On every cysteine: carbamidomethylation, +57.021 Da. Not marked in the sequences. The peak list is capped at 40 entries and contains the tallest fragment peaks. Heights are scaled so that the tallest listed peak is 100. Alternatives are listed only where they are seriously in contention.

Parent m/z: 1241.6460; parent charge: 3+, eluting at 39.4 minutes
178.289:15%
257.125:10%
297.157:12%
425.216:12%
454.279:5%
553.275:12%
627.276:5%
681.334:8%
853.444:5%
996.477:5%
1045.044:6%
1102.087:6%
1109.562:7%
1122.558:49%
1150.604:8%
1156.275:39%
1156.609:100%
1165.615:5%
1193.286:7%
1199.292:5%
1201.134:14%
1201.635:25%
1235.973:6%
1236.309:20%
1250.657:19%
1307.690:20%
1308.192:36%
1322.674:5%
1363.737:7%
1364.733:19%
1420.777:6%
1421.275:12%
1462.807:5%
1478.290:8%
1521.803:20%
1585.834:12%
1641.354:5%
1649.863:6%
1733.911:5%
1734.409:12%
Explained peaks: [(454.279, "y4"), (1122.558, "y11"), (1250.657, "y12"), (1363.737, "y13"), (1462.807, "y14"), (1045.044, "y19^2"), (1165.615, "y21^2"), (1201.134, "y22^2"), (1307.690, "y24^2"), (1420.777, "y26^2"), (1521.803, "y28^2"), (1585.834, "y29^2"), (1649.863, "y30^2"), (1733.911, "y32^2"), (1156.275, "y32^3"), (257.125, "b3"), (425.216, "b5"), (553.275, "b6"), (681.334, "b7"), (996.477, "b10"), (1109.562, "b11"), (1322.674, "b13"), (1156.609, "y21-18^2"), (1641.354, "y30-17^2"), (1235.973, "precursor-17^3"), (297.157, "int(QPA)"), (627.276, "int(PAQQSD)"), (1201.635, "y22^2 M+1"), (1236.309, "precursor-17^3 M+1"), (1308.192, "y24^2 M+1"), (1421.275, "y26^2 M+1"), (1734.409, "y32^2 M+1")]
Interpretation: AGQPAQQSDLINVAQLTAQYYVLKPEAGNAEHAVK
Posterior probability: 90%
Could also be: nothing close
Modifications: none
Formula: C164H260N46O53
Precursor mass error: +2.6 ppm
Matched intensity: 87%
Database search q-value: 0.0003
Source protein: Phosphoglucomutase (pgm, P36938)
Neutral mass: 3721.916 Da

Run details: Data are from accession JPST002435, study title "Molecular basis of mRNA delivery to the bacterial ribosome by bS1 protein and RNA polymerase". This sample is of Escherichia coli origin. Recorded for this sample: fraction: peptide SEC fraction 5. Proteolysis: trypsin. Peptides were fragmented with HCD and the spectra were recorded on Orbitrap Fusion Lumos.